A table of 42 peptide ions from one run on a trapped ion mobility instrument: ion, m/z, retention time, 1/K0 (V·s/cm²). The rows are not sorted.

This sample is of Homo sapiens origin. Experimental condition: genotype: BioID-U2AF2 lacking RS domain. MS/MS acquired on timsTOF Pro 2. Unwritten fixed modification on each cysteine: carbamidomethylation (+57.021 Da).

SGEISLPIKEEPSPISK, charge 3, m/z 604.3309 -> 1/K0 0.833, RT 63.4 min
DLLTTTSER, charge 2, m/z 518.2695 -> 1/K0 0.877, RT 45.7 min
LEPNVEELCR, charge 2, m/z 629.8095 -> 1/K0 0.978, RT 50.3 min
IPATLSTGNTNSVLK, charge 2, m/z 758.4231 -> 1/K0 1.060, RT 57.8 min
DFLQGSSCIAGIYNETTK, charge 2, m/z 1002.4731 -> 1/K0 1.170, RT 79.5 min
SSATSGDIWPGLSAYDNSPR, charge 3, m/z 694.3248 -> 1/K0 0.982, RT 74.5 min
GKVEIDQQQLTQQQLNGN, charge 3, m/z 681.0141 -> 1/K0 0.874, RT 54.5 min
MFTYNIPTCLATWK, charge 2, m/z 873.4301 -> 1/K0 1.099, RT 87.6 min
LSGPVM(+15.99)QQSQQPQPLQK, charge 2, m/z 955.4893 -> 1/K0 1.143, RT 43.8 min
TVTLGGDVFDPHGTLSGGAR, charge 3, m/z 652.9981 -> 1/K0 0.944, RT 67.5 min
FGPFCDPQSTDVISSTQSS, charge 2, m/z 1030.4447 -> 1/K0 1.171, RT 79.0 min
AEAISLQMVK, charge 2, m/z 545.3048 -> 1/K0 0.899, RT 59.8 min
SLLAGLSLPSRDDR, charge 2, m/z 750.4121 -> 1/K0 1.096, RT 67.8 min
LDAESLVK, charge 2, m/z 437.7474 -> 1/K0 0.814, RT 52.6 min
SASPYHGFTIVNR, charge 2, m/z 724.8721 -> 1/K0 1.022, RT 51.2 min
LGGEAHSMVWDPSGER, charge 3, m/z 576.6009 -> 1/K0 0.851, RT 53.9 min
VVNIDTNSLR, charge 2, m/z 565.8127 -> 1/K0 0.914, RT 51.2 min
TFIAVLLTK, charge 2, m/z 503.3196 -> 1/K0 0.853, RT 79.8 min
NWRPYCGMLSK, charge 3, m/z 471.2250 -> 1/K0 0.818, RT 52.6 min
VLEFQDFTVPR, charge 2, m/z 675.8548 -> 1/K0 0.972, RT 78.4 min
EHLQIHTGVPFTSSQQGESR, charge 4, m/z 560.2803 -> 1/K0 0.927, RT 51.5 min
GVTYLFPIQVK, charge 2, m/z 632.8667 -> 1/K0 0.941, RT 82.1 min
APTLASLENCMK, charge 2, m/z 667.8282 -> 1/K0 0.990, RT 64.6 min
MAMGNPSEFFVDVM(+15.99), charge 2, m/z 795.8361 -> 1/K0 1.035, RT 93.2 min
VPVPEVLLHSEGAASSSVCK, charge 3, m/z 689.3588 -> 1/K0 0.933, RT 66.4 min
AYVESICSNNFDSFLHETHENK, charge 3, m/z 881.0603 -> 1/K0 1.014, RT 68.8 min
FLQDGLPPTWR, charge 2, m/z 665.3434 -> 1/K0 0.965, RT 72.9 min
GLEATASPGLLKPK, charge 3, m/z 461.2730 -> 1/K0 0.855, RT 51.5 min
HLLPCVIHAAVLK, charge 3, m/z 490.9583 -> 1/K0 0.834, RT 60.8 min
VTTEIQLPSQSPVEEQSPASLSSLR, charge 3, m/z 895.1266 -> 1/K0 1.010, RT 78.8 min
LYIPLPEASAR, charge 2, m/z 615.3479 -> 1/K0 0.950, RT 72.8 min
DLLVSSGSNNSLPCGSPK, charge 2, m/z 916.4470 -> 1/K0 1.116, RT 60.0 min
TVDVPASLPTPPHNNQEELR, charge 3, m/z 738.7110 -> 1/K0 0.931, RT 60.7 min
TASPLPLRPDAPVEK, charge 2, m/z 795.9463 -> 1/K0 1.068, RT 55.2 min
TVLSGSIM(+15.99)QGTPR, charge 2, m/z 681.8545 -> 1/K0 0.989, RT 45.9 min
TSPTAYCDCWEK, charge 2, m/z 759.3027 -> 1/K0 1.010, RT 48.3 min
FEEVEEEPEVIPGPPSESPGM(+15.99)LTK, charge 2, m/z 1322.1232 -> 1/K0 1.312, RT 74.0 min
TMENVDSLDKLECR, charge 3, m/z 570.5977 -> 1/K0 0.867, RT 56.2 min
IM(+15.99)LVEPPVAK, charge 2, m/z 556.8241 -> 1/K0 0.938, RT 59.1 min
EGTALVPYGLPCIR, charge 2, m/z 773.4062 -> 1/K0 1.036, RT 80.6 min
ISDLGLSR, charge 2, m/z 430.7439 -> 1/K0 0.819, RT 50.2 min
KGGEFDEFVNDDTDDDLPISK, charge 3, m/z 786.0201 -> 1/K0 0.941, RT 73.0 min